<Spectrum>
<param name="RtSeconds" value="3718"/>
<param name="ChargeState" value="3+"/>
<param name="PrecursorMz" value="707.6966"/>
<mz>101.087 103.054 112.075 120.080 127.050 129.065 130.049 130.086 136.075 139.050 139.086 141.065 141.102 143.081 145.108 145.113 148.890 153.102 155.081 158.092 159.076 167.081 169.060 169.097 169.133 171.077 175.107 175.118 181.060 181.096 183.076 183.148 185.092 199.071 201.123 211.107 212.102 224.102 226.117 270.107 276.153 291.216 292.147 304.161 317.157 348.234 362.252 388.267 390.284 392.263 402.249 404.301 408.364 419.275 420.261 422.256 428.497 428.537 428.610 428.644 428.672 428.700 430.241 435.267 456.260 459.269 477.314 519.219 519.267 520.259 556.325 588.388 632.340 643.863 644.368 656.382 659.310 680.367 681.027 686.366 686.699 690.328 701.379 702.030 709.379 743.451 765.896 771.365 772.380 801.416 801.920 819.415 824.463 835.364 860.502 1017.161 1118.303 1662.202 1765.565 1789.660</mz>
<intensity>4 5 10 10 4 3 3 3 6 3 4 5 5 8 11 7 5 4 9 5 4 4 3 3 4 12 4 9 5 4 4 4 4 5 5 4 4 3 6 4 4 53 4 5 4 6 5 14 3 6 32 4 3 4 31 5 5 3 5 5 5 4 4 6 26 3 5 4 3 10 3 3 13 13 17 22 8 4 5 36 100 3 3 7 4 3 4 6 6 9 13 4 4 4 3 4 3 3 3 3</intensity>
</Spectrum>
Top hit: [+144.1021]-M[+15.9949]LDAEDIVNTARPDEK[+144.1021], near certain, 99%
Chemical formula: C83[13C]6H149N23[15N]2O32S; Bonds covered: 9 of 15; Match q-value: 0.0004; Protein match: Alpha-actinin-4 (ACTN4, O43707); Location: 240-255; Organism: Homo sapiens; Neutral mass: 2120.068 Da
Explained peaks: y1 = 291.216; y2 = 420.261; y4 = 632.340; y6(2+) = 430.241; y10(2+) = 643.863; y11(2+) = 701.379; y12(2+) = 765.896; y13(2+) = 801.416; b1 = 292.147; b3 = 520.259; b6 = 835.364; y2-H2O = 402.249; b3-CH4SO = 456.260; b6-CH4SO = 771.365; p-CH4SO(3+) = 686.366; p-NH3(3+) = 702.030; whole tag = 145.108; y10(2+) M+1 = 644.368; y13(2+) M+1 = 801.920

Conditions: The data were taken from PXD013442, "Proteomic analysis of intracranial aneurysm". Sample organism: Homo sapiens. Conditions of this sample: material: brain vessel tissue; groups in itraq mix: control and three intracranial aneurysm subgroups (pooled). The digesting enzyme was trypsin. Peptides were fragmented with HCD and the spectra were recorded on LTQ Orbitrap.